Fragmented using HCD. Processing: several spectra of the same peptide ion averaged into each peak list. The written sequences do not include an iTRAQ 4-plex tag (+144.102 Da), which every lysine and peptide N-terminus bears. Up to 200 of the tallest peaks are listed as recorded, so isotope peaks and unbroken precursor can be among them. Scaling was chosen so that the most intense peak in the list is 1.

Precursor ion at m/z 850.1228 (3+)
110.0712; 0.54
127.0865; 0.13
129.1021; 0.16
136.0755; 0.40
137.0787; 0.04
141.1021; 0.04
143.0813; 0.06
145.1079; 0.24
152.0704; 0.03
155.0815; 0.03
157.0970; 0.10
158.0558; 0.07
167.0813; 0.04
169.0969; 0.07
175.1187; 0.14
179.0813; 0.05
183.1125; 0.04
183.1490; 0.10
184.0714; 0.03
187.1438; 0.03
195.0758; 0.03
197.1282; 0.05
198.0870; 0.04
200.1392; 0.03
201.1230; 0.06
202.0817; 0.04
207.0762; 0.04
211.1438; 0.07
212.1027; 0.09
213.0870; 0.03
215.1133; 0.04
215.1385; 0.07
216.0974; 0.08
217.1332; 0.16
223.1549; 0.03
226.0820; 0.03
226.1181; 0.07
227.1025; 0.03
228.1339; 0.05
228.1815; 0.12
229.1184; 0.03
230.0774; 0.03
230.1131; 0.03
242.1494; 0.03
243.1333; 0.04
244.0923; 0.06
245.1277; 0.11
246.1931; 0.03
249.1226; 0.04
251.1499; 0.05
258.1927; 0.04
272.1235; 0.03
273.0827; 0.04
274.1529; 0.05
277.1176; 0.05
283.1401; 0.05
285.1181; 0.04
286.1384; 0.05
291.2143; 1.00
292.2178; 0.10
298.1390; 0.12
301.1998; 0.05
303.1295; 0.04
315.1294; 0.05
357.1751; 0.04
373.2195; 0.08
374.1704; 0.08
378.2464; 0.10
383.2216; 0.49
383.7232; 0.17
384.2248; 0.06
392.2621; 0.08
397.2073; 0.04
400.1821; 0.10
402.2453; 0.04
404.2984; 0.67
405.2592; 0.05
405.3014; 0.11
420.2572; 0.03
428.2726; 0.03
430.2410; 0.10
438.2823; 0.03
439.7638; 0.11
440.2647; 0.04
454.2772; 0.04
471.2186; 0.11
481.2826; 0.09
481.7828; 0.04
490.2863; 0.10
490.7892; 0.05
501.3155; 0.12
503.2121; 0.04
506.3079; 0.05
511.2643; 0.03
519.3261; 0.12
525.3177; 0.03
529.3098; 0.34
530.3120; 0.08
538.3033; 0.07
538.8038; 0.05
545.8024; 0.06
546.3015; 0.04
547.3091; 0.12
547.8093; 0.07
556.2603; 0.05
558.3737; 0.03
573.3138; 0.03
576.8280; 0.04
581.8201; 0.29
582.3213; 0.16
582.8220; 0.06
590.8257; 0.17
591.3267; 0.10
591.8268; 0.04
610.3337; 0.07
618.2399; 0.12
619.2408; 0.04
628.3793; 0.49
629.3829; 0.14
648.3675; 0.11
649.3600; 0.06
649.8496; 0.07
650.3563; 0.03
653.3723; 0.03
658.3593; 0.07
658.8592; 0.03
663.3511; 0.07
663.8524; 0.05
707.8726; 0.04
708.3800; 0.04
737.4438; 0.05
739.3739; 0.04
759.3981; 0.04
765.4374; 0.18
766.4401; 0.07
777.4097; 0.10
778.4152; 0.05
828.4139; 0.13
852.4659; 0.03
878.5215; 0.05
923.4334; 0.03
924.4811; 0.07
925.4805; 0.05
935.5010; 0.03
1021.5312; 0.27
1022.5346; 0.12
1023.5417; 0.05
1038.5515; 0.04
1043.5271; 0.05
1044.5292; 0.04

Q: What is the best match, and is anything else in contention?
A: IDGVVHITNSYALPFEEDIK
Confidence: firm
Runners-up: n/a

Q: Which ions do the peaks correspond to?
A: 291.2143 -> y1 | 404.2984 -> y2 | 519.3261 -> y3 | 648.3675 -> y4 | 777.4097 -> y5 | 924.4811 -> y6 | 1021.5312 -> y7 | 511.2643 -> y7^2+ | 258.1927 -> b1 | 373.2195 -> b2 | 430.2410 -> b3 | 529.3098 -> b4 | 628.3793 -> b5 | 765.4374 -> b6 | 383.2216 -> b6^2+ | 878.5215 -> b7 | 439.7638 -> b7^2+ | 490.2863 -> b8^2+ | 547.3091 -> b9^2+ | 590.8257 -> b10^2+ | 707.8726 -> b12^2+ | 501.3155 -> y3-H2O | 759.3981 -> y5-H2O | 481.2826 -> b8-H2O^2+ | 538.3033 -> b9-H2O^2+ | 581.8201 -> b10-H2O^2+ | 663.3511 -> b11-H2O^2+ | 402.2453 -> a3 | 737.4438 -> a6 | 129.1021 -> int(GV-CO) | 157.0970 -> int(GV) | 183.1490 -> int(LP-CO) | 184.0714 -> int(NS-H2O) | 187.1438 -> int(IT-CO) | 197.1282 -> int(IT-H2O) | 198.0870 -> int(TN-H2O) | 201.1230 -> int(DI-CO) | 202.0817 -> int(NS) | 211.1438 -> int(LP) | 215.1385 -> int(IT) | 216.0974 -> int(TN) | 217.1332 -> int(PF-CO) | 223.1549 -> int(HI-CO) | 229.1184 -> int(DI) | 245.1277 -> int(PF) | 249.1226 -> int(FE-CO) | 251.1499 -> int(HI) | 272.1235 -> int(DGV) | 277.1176 -> int(FE) | 285.1181 -> int(TNS-H2O) | 303.1295 -> int(TNS) | 374.1704 -> int(PFE) | 503.2121 -> int(PFEE) | 618.2399 -> int(PFEED) | 110.0712 -> imm H | 136.0755 -> imm Y | 145.1079 -> whole tag | 137.0787 -> imm Y 13C | 292.2178 -> y1 13C | 383.7232 -> b6^2+ 13C | 384.2248 -> b6^2+ 13C2 | 405.3014 -> y2 13C | 440.2647 -> b7^2+ 13C | 481.7828 -> b8-H2O^2+ 13C | 490.7892 -> b8^2+ 13C | 530.3120 -> b4 13C | 538.8038 -> b9-H2O^2+ 13C | 547.8093 -> b9^2+ 13C | 582.3213 -> b10-H2O^2+ 13C | 582.8220 -> b10-H2O^2+ 13C2 | 591.3267 -> b10^2+ 13C | 591.8268 -> b10^2+ 13C2 | 619.2408 -> int(PFEED) 13C | 629.3829 -> b5 13C | 649.3600 -> y4 13C | 650.3563 -> y4 13C2 | 663.8524 -> b11-H2O^2+ 13C | 708.3800 -> b12^2+ 13C | 766.4401 -> b6 13C | 778.4152 -> y5 13C | 925.4805 -> y6 13C | 1022.5346 -> y7 13C | 1023.5417 -> y7 13C2

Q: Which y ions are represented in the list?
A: y1, y2, y3, y4, y5, y6 and y7.